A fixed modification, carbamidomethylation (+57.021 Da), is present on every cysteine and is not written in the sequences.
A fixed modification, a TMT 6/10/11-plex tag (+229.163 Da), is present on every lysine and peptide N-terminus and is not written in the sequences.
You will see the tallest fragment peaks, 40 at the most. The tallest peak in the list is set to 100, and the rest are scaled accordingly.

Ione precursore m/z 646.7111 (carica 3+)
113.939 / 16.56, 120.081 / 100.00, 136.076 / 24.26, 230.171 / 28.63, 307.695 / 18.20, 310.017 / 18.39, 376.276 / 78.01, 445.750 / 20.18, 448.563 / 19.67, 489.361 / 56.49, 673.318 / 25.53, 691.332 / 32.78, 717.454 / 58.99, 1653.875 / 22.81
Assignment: RIDFEAFLPMLK, very likely
Elemental formula: C86[13C]8H150N18[15N]2O21S; Backbone bonds with an ion: 5 of 11; From protein: Fast skeletal muscle myosin light polypeptide 3 (mylz3, Q9I8U7); Observed mass: 1937.111 Da; Residues the ladder does not order: R1-D3, F4-E5, A6-L8, P9-M10
Fragment annotation:
immonium F 120.08
tag ion 230.17
b3^2 307.70
y1 376.28
b5^2 445.75
y2 489.36
y4 717.45

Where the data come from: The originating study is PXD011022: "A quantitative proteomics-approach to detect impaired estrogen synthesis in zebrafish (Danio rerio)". The sample under study is from Danio rerio. Cleaved with trypsin. Instrument | Q Exactive.